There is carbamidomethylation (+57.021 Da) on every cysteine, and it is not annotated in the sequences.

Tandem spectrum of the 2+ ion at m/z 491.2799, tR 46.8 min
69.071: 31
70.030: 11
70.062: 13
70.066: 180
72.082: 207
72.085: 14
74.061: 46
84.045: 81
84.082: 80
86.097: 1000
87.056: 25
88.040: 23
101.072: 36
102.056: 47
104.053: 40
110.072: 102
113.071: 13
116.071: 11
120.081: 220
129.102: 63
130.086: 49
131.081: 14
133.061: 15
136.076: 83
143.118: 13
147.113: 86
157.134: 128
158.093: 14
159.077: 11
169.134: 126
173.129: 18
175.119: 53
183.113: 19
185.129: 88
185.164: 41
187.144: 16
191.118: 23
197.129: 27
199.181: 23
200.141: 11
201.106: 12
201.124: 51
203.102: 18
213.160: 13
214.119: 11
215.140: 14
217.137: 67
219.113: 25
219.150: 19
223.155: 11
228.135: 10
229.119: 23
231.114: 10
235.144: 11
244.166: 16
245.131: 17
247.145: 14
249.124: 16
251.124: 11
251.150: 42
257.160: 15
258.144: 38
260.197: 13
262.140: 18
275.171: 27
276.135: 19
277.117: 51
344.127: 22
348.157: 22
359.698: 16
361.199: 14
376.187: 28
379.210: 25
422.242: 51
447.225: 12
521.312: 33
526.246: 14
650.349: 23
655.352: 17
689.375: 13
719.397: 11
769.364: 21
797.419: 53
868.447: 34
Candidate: IAFEVFQK
Assignment confidence: 90%
Formula: C48H72N10O12
Calculated monoisotopic mass: 980.5331 Da
Cleavages seen: 7 of 7
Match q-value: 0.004
Neutral mass: 980.545 Da
Ion assignments: y1 147.113, y2 275.171, y3 422.242, y4 521.312, y5 650.349, y6 797.419, y7 868.447, b2 185.129, y1-H2O 129.102, y1-NH3 130.086, y2-H2O 257.160, y2-NH3 258.144, b6-H2O 689.375, a2 157.134, internal-AF-CO 191.118, internal-EV-CO 201.124, internal-AF 219.113, internal-VF-CO 219.150, internal-EV 229.119, internal-VF 247.145, internal-FE-CO 249.124, internal-FQ 276.135, internal-FE 277.117, internal-AFE 348.157, internal-FEV 376.187, internal-AFEV 447.225, immonium V 72.082, immonium E-H2O 84.045, immonium K-NH3 84.082, immonium L/I 86.097, immonium Q 101.072, immonium E 102.056, immonium F 120.081

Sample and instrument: Digested with trypsin. Fragmentation by HCD.